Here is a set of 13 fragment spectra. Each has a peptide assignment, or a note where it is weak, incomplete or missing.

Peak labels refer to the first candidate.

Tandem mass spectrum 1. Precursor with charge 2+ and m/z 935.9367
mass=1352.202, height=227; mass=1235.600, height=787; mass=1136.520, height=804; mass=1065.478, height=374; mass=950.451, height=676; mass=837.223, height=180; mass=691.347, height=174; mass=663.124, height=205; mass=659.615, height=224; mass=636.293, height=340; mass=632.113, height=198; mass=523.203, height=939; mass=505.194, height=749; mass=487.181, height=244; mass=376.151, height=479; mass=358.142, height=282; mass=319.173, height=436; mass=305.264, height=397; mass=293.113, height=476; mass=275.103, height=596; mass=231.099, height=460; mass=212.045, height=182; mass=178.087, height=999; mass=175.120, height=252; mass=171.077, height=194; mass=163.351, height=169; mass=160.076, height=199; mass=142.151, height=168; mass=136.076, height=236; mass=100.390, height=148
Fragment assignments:
175.120  y1 +R
319.173  y3 +GS
691.347  y6 +QML
950.451  y8 +QM
1065.478  y9 +D
1136.520  y10 +A
1235.600  y11 +V
293.113  b2 +[Acetyl]-YS
523.203  b4 +TE
636.293  b5 +I
275.103  b2-18
376.151  b3-18
505.194  b4-18
178.087  a1
231.099  internal TE
136.076  imm(Y)
Top candidate: [Acetyl]-YSTEIVADQMQMLGSR, probability 90%

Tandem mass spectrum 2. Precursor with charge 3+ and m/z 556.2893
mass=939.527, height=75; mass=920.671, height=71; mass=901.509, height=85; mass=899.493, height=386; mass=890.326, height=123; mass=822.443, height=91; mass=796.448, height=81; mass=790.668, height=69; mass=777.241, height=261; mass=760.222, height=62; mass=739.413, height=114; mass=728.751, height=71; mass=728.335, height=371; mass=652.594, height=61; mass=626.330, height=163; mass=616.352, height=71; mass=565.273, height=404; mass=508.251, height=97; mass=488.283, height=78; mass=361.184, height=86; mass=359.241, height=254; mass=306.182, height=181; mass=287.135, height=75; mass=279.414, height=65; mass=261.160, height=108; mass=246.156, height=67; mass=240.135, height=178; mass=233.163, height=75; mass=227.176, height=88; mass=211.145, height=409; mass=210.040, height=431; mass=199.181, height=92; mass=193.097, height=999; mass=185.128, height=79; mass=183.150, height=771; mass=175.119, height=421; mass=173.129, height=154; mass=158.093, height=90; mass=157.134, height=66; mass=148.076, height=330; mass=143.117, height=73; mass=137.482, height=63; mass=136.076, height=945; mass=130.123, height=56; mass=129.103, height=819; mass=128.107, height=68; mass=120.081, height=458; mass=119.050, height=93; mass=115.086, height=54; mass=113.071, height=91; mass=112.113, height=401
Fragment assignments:
175.119  y1 +R
361.184  y3 +GE
508.251  y4 +F
565.273  y5 +G
728.335  y6 +Y
626.330  b5
739.413  b6 +L
939.527  b8 +TV
158.093  y1-17
287.135  y2-17
822.443  b7-18
128.107  a1
120.081  imm(F)
136.076  imm(Y)
Top candidate: [Acetyl]-IREQGLTVYGFGER, probability 65% or none of these, probability 35%

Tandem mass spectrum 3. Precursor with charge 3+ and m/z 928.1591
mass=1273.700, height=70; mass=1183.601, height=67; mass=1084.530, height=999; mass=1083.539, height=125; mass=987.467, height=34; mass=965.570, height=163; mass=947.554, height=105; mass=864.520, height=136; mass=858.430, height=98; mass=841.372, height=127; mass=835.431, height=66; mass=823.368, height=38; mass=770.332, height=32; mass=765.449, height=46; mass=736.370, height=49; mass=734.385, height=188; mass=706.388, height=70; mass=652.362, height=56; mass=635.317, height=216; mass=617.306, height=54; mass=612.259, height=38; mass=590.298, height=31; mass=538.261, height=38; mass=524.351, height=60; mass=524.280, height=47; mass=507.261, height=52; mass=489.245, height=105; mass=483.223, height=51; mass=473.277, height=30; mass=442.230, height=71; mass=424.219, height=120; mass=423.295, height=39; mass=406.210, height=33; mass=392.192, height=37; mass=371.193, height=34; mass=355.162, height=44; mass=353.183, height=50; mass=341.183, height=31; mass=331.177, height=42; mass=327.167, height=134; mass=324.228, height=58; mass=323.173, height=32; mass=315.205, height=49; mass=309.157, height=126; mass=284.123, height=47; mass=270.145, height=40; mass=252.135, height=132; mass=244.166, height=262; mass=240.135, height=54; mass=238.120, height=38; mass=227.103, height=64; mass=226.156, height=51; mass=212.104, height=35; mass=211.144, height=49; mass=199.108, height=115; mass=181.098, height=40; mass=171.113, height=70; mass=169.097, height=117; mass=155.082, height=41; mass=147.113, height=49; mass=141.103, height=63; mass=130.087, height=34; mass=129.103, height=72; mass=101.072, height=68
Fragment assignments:
147.113  y1 +K
244.166  y2 +P
315.205  y3 +A
473.277  y5 +SA
858.430  y9
987.467  y10 +E
1084.530  y11 +P
1183.601  y12 +V
169.097  b2 +AP
240.135  b3 +A
341.183  b4 +T
442.230  b5 +T
652.362  b7 +PL
765.449  b8 +L
864.520  b9 +V
965.570  b10 +T
1273.700  b14
129.103  y1-18
130.087  y1-17
226.156  y2-18
323.173  b4-18
424.219  b5-18
947.554  b10-18
141.103  a2
155.082  internal PG
171.113  internal TP-28
181.098  internal TP-18
199.108  internal TP
211.144  internal PL
212.104  internal PGG
227.103  internal PE
252.135  internal PPG
270.145  internal PAT
284.123  internal PEG
309.157  internal PPGG
324.228  internal PLL
327.167  internal PTQ
353.183  internal TPPG
355.162  internal PEGA
371.193  internal PATT
406.210  internal PPGGP
423.295  internal PLLV
483.223  internal PEGAQ
507.261  internal PPGGPT
538.261  internal PGGPTQ
612.259  internal PEGAQQ[Deamidated]
101.072  imm(Q)
Top candidate: APATTPLLVTPPGGPTQVPEGAQQ[Deamidated]SAAPK, probability 50% or APATTPLLVTPPGGPTQVPEGAQ[Deamidated]QSAAPK, probability 45%
Localization is not certain.

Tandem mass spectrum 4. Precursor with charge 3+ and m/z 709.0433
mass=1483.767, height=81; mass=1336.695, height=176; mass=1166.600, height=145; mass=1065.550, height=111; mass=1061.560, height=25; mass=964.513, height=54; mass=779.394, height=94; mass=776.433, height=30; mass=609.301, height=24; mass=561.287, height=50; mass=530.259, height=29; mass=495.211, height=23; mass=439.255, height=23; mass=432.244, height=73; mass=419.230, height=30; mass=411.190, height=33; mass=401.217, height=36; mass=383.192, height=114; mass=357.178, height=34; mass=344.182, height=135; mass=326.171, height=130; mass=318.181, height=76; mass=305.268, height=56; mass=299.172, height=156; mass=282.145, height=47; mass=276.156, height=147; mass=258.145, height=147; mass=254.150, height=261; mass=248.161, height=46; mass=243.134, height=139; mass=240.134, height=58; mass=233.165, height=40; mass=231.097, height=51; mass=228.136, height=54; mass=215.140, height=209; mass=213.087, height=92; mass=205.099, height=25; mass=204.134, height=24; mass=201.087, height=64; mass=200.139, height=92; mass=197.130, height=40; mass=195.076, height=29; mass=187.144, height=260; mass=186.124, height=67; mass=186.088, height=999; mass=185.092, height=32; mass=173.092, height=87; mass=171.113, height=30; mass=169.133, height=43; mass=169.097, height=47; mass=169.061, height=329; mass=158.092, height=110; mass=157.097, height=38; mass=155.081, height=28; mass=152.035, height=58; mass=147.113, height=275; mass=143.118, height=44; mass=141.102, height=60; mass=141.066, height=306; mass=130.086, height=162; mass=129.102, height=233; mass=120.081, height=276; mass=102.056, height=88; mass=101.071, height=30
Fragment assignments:
147.113  y1 +K
276.156  y2 +E
432.244  y4 +GV
561.287  y5 +E
779.394  y7 +AF
964.513  y8 +K[Carbamidomethyl]
1065.550  y9 +T
1166.600  y10 +T
1336.695  y12 +GL
1483.767  y13 +F
186.088  b2 +AN
299.172  b3 +L
129.102  y1-18
130.086  y1-17
258.145  y2-18
169.061  b2-17
282.145  b3-17
411.190  b4-17
158.092  a2
143.118  internal GL-28
157.097  internal GV
171.113  internal GL
187.144  internal TL-28
197.130  internal TL-18
200.139  internal NL-28
205.099  internal FG
213.087  internal ET-18
215.140  internal TL
228.136  internal NL
231.097  internal ET
243.134  internal LE
318.181  internal LFG
326.171  internal LET-18
344.182  internal LET
357.178  internal NLE
419.230  internal TLFG
102.056  imm(E)
120.081  imm(F)
Top candidate: ANLETLFGLTTK[Carbamidomethyl]AFEGVEK, probability 75% or none of these, probability 25%

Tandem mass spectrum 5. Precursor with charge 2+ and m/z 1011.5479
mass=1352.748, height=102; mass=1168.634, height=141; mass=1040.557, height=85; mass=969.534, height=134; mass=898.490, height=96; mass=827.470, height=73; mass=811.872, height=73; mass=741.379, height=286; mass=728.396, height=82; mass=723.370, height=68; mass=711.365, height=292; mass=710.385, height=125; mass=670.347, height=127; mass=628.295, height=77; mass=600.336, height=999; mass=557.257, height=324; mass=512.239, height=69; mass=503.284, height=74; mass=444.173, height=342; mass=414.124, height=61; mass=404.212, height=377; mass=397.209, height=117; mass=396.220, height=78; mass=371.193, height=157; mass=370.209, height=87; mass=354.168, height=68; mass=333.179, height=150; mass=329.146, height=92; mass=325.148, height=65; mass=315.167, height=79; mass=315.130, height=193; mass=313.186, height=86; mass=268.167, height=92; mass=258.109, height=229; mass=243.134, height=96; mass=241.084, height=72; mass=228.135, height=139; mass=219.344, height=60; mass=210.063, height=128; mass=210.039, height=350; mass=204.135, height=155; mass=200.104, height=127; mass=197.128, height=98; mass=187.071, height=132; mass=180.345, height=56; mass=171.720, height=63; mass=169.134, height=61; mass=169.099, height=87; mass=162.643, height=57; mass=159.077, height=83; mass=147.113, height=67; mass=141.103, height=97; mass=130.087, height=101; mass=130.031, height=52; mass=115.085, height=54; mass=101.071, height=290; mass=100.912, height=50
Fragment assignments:
147.113  y1 +K
333.179  y2 +E[Carbamidomethyl]
404.212  y3 +A
503.284  y4 +V
600.336  y5 +P
728.396  y6 +Q
827.470  y7 +V
898.490  y8 +A
969.534  y9 +A
1168.634  y11 +QA
1352.748  y13 +AI
187.071  b2 +DA
315.130  b3 +Q
444.173  b4 +E
557.257  b5 +L
670.347  b6 +L
741.379  b7 +A
130.087  y1-17
315.167  y2-18
710.385  y6-18
711.365  y6-17
723.370  b7-18
159.077  a2
169.134  internal PV-28
197.128  internal PV
200.104  internal AQ
228.135  internal VQ
243.134  internal EL
258.109  internal QE
268.167  internal PVA
313.186  internal AIQ
329.146  internal AQE
370.209  internal AAVQ
371.193  internal QEL
101.071  imm(Q)
Top candidate: DAQELLAIQAAAVQPVAE[Carbamidomethyl]K, probability 65% or DAQELLAIQAAAVQPVAEK[Carbamidomethyl], probability 10% or none of these, probability 25%
Localization is not certain.

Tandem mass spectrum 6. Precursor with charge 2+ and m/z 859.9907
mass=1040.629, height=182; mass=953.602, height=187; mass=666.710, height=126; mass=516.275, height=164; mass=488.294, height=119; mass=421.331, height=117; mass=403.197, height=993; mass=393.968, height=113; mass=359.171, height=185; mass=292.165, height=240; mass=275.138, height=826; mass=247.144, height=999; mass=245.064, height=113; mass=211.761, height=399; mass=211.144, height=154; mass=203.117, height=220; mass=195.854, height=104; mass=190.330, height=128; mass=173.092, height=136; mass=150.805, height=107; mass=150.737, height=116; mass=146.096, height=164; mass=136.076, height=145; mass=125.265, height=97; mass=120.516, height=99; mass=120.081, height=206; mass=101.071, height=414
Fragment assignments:
953.602  y9
1040.629  y10 +S
275.138  b2 +[Delta:H(2)C(2)]-TF
403.197  b3 +Q
516.275  b4 +L
247.144  a2
211.144  internal PL
101.071  imm(Q)
120.081  imm(F)
136.076  imm(Y)
Top candidate: [Delta:H(2)C(2)]-TFQLYSPLIAAIEVK, probability 35% or none of these, probability 65%

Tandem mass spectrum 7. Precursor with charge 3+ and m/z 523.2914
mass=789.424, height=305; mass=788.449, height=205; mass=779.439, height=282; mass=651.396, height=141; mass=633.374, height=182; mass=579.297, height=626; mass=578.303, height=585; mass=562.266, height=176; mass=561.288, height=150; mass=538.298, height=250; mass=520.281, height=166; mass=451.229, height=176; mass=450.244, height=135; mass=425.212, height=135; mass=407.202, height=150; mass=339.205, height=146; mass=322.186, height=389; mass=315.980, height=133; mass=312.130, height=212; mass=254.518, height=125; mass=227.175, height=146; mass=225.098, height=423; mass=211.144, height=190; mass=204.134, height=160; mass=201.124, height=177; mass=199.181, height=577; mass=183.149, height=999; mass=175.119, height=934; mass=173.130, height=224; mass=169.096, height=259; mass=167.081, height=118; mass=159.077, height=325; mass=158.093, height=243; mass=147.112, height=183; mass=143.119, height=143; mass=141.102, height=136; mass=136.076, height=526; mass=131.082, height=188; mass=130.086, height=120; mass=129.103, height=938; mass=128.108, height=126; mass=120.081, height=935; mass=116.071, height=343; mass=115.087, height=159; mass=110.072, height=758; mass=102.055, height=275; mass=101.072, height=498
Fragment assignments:
175.119  y1 +R
322.186  y2 +F
451.229  y3 +Q[Deamidated]
789.424  y6 +PIQ
227.175  b2 +LL
538.298  b5 +SHS
779.439  b7 +IQ
158.093  y1-17
562.266  y4-17
520.281  b5-18
633.374  b6-18
199.181  a2
173.130  internal LS-28
183.149  internal PI-28
201.124  internal LS
211.144  internal PI
225.098  internal SH
312.130  internal SHS
339.205  internal IQP
425.212  internal LSHS
101.072  imm(Q)
110.072  imm(H)
120.081  imm(F)
Top candidate: LLSHSIQPIQQ[Deamidated]FR, probability 80% or LLSHSIQPIQ[Deamidated]QFR, probability 15%
Localization is not certain.

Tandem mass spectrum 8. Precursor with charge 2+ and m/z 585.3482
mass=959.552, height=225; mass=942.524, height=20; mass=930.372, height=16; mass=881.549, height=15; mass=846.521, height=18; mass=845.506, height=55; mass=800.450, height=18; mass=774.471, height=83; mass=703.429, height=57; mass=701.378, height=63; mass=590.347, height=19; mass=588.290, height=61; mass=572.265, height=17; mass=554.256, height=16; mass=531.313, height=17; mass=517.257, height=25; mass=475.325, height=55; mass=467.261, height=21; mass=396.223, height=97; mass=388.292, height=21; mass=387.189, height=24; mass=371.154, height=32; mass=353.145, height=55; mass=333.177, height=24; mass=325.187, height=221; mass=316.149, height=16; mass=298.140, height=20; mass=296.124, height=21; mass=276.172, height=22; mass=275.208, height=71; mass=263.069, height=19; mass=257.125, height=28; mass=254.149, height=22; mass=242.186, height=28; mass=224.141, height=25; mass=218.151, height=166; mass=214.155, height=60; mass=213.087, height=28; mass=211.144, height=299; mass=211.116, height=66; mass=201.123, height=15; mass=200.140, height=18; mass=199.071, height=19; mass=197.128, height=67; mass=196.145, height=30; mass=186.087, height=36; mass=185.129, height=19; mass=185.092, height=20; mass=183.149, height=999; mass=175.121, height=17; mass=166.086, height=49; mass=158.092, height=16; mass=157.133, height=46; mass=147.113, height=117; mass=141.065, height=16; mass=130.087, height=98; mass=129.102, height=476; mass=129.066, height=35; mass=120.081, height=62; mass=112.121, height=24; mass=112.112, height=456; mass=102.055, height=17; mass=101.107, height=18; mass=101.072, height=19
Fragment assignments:
147.113  y1 +K
275.208  y2 +K
388.292  y3 +I
475.325  y4 +S
590.347  y5 +D
703.429  y6 +L
774.471  y7 +A
845.506  y8 +A
959.552  y9 +N
211.144  b2 +[Delta:H(2)C(2)]-AL
325.187  b3 +N
396.223  b4 +A
467.261  b5 +A
129.102  y1-18
130.087  y1-17
942.524  y9-17
183.149  a2
157.133  internal AL-28
158.092  internal NA-28
185.129  internal AL
186.087  internal NA
201.123  internal SI
242.186  internal IK
257.125  internal NAA
298.140  internal LDS-18
316.149  internal LDS
387.189  internal ALDS
101.107  imm(K)
Top candidate: [Delta:H(2)C(2)]-ALNAALDSIKK, probability 85% or none of these, probability 15%

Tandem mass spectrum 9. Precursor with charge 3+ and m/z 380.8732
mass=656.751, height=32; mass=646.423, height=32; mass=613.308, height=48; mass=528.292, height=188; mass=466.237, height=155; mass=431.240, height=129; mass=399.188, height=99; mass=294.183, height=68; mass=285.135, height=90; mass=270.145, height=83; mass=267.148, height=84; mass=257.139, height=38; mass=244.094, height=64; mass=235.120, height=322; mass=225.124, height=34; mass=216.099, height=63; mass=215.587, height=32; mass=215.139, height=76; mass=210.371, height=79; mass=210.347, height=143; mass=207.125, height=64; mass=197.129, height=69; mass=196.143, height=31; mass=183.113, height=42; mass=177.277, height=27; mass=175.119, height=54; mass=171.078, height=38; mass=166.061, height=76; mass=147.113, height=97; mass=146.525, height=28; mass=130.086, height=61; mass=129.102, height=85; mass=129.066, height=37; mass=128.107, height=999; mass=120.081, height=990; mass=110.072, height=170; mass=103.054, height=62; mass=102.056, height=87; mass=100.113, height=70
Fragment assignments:
147.113  y1 +K
294.183  y2 +F
431.240  y3 +H
528.292  y4 +P
270.145  b2 +[Acetyl]-IN
399.188  b3 +E
129.102  y1-18
130.086  y1-17
128.107  a1
197.129  internal LT-18
207.125  internal PH-28
215.139  internal LT
216.099  internal NE-28
235.120  internal PH
244.094  internal NE
257.139  internal HF-28
285.135  internal HF
102.056  imm(E)
110.072  imm(H)
120.081  imm(F)
Top candidate: [Acetyl]-INELTPHFK, probability 90%

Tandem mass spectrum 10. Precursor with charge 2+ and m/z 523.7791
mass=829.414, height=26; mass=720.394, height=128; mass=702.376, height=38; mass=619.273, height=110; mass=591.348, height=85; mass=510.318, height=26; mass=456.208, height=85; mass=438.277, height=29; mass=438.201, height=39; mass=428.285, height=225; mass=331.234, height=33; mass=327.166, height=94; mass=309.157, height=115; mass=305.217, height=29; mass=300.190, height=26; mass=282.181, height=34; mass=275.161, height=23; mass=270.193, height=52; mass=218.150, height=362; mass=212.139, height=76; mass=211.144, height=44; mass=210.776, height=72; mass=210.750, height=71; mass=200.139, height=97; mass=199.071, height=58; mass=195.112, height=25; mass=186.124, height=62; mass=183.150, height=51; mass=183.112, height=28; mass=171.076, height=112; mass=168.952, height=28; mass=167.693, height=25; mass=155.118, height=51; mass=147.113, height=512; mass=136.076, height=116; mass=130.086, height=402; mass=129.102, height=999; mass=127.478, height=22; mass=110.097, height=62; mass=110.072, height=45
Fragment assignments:
147.113  y1 +K
218.150  y2 +A
331.234  y3 +L
428.285  y4 +P
591.348  y5 +Y
720.394  y6 +E
199.071  b2 +[Delta:H(2)C(2)]-DG
327.166  b3 +K
456.208  b4 +E
619.273  b5 +Y
829.414  b7 +PL
129.102  y1-18
130.086  y1-17
200.139  y2-18
702.376  y6-18
309.157  b3-18
438.201  b4-18
171.076  a2
183.150  internal PL-28
186.124  internal GK
211.144  internal PL
282.181  internal PLA
136.076  imm(Y)
Top candidate: [Delta:H(2)C(2)]-DGKEYPLAK, probability 85% or none of these, probability 15%

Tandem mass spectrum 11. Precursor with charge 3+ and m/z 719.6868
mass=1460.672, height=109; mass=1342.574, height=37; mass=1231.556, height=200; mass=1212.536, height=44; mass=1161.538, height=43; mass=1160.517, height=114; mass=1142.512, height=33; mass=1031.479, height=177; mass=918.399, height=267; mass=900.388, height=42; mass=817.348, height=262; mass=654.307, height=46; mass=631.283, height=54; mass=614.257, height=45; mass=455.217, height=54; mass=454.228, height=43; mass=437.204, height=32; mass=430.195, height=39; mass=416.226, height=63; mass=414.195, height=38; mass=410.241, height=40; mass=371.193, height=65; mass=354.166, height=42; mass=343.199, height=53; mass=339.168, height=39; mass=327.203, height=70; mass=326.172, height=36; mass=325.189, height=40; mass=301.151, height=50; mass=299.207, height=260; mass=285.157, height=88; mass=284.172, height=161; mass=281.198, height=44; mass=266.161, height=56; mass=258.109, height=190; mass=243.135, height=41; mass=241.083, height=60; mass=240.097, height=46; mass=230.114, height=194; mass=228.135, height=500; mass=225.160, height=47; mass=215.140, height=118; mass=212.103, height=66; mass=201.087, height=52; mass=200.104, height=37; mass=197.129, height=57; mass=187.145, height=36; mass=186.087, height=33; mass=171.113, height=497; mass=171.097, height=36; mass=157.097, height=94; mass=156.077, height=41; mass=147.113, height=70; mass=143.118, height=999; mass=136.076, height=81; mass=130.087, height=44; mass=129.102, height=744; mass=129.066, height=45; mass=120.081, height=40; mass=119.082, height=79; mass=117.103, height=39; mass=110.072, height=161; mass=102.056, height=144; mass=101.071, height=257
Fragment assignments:
147.113  y1 +K
284.172  y2 +H
631.283  y4 +W[Dioxidation]E
817.348  y6 +GE
918.399  y7 +T
1031.479  y8 +L
1160.517  y9 +E
1231.556  y10 +A
1460.672  y12 +TQ
171.113  b2 +GL
228.135  b3 +G
327.203  b4 +V
129.102  y1-18
130.087  y1-17
266.161  y2-18
614.257  y4-17
900.388  y7-18
1142.512  y9-18
143.118  a2
299.207  a4
157.097  internal GV
187.145  internal LT-28
197.129  internal LT-18
200.104  internal QA
201.087  internal AE
212.103  internal TQ-18
215.140  internal LT
230.114  internal TQ
240.097  internal QE-18
243.135  internal EL
258.109  internal QE
285.157  internal GVQ
301.151  internal TQA
325.189  internal LTQ-18
343.199  internal LTQ
371.193  internal QEL
430.195  internal TQAE
101.071  imm(Q)
102.056  imm(E)
110.072  imm(H)
Top candidate: GLGVQELTQAELTGEW[Dioxidation]EHK, probability 90%

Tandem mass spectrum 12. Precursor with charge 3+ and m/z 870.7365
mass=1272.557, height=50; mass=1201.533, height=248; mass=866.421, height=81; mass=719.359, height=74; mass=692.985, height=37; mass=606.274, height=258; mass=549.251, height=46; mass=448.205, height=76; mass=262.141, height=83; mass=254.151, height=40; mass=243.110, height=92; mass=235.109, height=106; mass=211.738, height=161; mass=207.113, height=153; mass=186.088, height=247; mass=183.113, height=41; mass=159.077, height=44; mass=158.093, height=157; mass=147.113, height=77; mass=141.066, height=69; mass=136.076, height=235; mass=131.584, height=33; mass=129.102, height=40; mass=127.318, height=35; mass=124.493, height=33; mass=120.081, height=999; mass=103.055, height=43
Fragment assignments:
147.113  y1 +K
262.141  y2 +D
448.205  y4 +GE
549.251  y5 +T
606.274  y6 +G
719.359  y7 +L
866.421  y8 +F
1201.533  y11 +N[Deamidated]GY
1272.557  y12 +A
186.088  b2 +NA
243.110  b3 +G
129.102  y1-18
158.093  a2
141.066  internal SA-18
159.077  internal SA
207.113  internal SF-28
235.109  internal SF
120.081  imm(F)
136.076  imm(Y)
Top candidate: NAGLNFDTSAISFAN[Deamidated]GYFLGTGEDK, probability 90%

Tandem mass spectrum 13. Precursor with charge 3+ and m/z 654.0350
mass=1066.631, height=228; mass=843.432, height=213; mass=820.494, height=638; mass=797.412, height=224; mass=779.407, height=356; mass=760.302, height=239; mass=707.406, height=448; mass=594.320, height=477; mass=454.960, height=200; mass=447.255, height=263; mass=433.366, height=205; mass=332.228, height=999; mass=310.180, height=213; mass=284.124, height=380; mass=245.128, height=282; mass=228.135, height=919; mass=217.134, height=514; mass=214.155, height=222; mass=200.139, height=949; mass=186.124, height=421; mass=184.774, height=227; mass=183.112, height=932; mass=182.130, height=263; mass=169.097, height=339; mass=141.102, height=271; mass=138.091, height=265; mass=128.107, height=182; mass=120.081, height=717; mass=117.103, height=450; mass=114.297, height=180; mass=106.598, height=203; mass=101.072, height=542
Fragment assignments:
332.228  y2 +K[Carbamidomethyl]K
447.255  y3 +D
594.320  y4 +F
707.406  y5 +L
820.494  y6 +L
1066.631  y8 +FV
228.135  b2 +QV
797.412  b7
310.180  b3-17
779.407  b7-18
101.072  a1
200.139  a2
217.134  internal PF-28
245.128  internal PF
120.081  imm(F)
Top candidate: QVVQLDNPFVLLFDK[Carbamidomethyl]K, probability 55% or QVVQLDNPFVLLFDKK[Carbamidomethyl], probability 20% or none of these, probability 25%
Localization is not certain.

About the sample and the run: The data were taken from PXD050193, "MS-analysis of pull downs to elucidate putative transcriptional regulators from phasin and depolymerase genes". The sample comes from Cupriavidus necator H16. The sample was digested using trypsin. Acquired on Q Exactive HF. The peak lists were processed by MaxQuant, which moves fragments of known charge to their 1+ m/z.